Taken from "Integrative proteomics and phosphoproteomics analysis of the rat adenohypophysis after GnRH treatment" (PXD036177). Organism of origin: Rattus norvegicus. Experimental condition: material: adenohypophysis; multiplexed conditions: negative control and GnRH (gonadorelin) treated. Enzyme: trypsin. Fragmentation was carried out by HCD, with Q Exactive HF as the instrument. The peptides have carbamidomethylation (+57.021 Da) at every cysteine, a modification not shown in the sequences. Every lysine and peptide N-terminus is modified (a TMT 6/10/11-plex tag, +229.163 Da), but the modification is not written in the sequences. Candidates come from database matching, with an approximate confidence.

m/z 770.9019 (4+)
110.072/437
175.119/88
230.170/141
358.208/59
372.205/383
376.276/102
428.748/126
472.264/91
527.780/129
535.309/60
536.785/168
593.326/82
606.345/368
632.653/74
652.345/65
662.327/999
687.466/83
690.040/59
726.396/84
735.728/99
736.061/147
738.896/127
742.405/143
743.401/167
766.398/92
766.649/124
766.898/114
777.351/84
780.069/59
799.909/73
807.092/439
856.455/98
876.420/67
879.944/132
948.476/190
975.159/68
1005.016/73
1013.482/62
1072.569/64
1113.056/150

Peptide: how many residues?
The peptide has 22 residues.

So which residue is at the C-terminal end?
Arginine (R)

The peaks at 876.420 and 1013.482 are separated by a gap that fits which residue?
Gap of 137.062 observed, consistent with residue mass 137.059 for histidine (H).

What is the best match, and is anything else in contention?
- GTFAHLSELHCDKLHVDPENFR, 99%

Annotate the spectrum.
y5 at 662.327, b17^3+ at 807.092, imm. H at 110.072, b5^2+ at 372.205, b4 at 606.345, y13^2+ at 948.476, b8^2+ at 536.785, b5 at 743.401, y16^2+ at 1113.056, b15^3+ isotope at 736.061, cleaved tag at 230.170, y12^2+ at 879.944, b8-H2O^2+ at 527.780, b6^2+ at 428.748, parent-NH3^4+ at 766.649, parent-NH3^4+ isotope at 766.898, b15^3+ at 735.728, parent-H2O^4+ at 766.398, b7^2+ at 472.264, y1 at 175.119, y6 at 777.351, b9^2+ at 593.326, y13^3+ at 632.653, y14^2+ at 1005.016, y7 at 876.420, b13^3+ at 652.345, b8 at 1072.569, y8 at 1013.482, b3 at 535.309, b14^3+ at 690.040, y17^3+ at 780.069